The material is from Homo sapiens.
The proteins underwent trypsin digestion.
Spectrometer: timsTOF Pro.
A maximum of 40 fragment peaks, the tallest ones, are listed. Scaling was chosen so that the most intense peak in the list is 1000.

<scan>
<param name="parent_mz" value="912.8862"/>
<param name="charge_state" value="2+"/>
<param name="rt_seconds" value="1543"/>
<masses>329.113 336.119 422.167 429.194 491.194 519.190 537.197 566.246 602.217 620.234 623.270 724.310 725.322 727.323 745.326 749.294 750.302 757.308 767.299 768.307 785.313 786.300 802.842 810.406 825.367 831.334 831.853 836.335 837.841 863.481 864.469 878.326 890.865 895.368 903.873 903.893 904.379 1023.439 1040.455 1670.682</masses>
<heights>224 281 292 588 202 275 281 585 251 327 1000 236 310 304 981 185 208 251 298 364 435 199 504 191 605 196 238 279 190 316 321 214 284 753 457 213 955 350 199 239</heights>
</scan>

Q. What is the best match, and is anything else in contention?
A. YGDGGSTFQSTTGHC[Propionamide]VH (prob. 99%)

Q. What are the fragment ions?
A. 429.194 y3; 566.246 y4; 623.270 y5; 825.367 y7; 1040.455 y9; 745.326 y14^2; 802.842 y15^2; 336.119 b3; 537.197 b6; 785.313 b8; 1023.439 y9-NH3; 620.234 b7-H2O; 767.299 b8-H2O; 903.873 precursor-H2O^2; 904.379 precursor-NH3^2

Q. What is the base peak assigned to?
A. At m/z 623.270: y5, corresponding to the last 5 residues (GHCVH), charge 1+.

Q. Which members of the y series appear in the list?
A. y3, y4, y5, y7, y9, y14 and y15.

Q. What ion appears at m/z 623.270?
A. The annotation at m/z 623.270 is y5, which stands for the last 5 residues (GHCVH), charge 1+.